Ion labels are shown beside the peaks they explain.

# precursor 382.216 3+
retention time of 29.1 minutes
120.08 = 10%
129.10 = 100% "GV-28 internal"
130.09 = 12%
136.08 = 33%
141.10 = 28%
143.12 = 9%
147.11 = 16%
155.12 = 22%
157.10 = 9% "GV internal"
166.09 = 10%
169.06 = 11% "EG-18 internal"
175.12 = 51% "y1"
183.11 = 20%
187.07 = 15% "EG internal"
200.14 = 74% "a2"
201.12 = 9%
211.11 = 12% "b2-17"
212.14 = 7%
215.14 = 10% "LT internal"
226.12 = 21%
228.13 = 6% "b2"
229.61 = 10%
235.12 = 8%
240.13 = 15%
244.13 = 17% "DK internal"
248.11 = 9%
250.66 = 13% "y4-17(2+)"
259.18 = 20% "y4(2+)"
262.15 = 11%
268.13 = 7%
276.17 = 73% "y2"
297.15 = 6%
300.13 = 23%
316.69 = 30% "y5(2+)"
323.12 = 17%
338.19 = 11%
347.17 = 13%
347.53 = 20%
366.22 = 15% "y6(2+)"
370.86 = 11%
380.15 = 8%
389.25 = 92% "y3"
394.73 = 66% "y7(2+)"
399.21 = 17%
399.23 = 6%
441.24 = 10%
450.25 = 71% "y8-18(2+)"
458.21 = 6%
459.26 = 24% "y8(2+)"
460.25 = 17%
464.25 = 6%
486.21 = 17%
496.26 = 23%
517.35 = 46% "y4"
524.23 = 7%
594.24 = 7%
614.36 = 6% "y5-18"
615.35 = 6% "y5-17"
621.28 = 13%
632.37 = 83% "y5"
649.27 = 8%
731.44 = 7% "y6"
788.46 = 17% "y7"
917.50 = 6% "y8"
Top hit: NIEGVDKLTR (near certain, 99%)
Modifications: none
Formula: C48H85N15O17
Calculated monoisotopic mass: 1143.6248 Da
Bonds covered: 8 of 9
Source protein: Protein phosphatase 1 regulatory subunit 7 (PPP1R7, Q15435)
Protein's organism: Homo sapiens
Precursor neutral mass: 1143.626 Da

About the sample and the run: The sample under study is from Homo sapiens. Sample details: clinical group: histologically normal; time: fetal; material: gut; extract: basic reversed-phase peptide fractionation; method: basic reversed-phase fractionation, LTQ Orbitrap Elite; fraction: 13. The sample was digested using trypsin. These are HCD spectra.